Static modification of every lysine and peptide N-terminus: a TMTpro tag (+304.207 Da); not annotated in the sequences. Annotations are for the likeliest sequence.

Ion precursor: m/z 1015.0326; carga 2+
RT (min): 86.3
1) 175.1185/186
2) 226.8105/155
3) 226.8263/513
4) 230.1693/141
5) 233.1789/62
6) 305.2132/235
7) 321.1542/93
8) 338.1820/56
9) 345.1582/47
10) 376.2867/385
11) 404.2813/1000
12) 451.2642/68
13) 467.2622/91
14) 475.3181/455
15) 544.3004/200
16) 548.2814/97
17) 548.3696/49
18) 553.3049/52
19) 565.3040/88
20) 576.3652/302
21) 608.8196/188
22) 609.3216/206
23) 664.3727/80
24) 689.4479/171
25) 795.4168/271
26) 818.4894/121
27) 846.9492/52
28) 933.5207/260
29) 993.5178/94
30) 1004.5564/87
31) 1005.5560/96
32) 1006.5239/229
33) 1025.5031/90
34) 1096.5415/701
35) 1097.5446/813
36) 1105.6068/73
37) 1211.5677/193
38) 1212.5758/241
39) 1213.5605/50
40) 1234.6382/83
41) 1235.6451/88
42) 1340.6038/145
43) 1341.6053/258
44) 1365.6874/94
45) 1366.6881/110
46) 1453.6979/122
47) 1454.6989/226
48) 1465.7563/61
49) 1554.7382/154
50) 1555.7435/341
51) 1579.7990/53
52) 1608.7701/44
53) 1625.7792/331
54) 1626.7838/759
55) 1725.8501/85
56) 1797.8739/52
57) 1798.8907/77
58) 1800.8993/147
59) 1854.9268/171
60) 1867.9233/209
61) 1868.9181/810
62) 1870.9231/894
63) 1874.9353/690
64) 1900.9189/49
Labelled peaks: y1 175.1185, y2 338.1820, y3 451.2642, y4 565.3040, y5 664.3727, y6 795.4168, y8 1025.5031, y9 1096.5415, y10 1211.5677, y11 1340.6038, y12 1453.6979, y13 1554.7382, y14 1625.7792, b1 404.2813, b2 475.3181, b3 576.3652, b4 689.4479, b5 818.4894, b6 933.5207, b7 1004.5564, b8 1105.6068, b9 1234.6382, b10 1365.6874, b14 1854.9268, y2-NH3 321.1542, y4-NH3 548.2814, y14-NH3 1608.7701, a1 376.2867, a3 548.3696, p-NH3++ 1006.5239, internal-MVN 345.1582, intact tag 305.2132, b7 isotope 1005.5560, y9 isotope 1097.5446, y10 isotope 1212.5758, b9 isotope 1235.6451, b10 isotope 1366.6881
Leading candidate: VATLEDATEMVNLYR, 0.99
Mods: only the fixed ones
Precursor error: -0.8 ppm
Matched intensity: 55%
Cleavages seen: 14 of 14
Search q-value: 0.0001
Precursor neutral mass: 2028.051 Da
Residues whose order the peaks leave open: none

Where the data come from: For digestion, trypsin was used. The instrument was Orbitrap Fusion Lumos.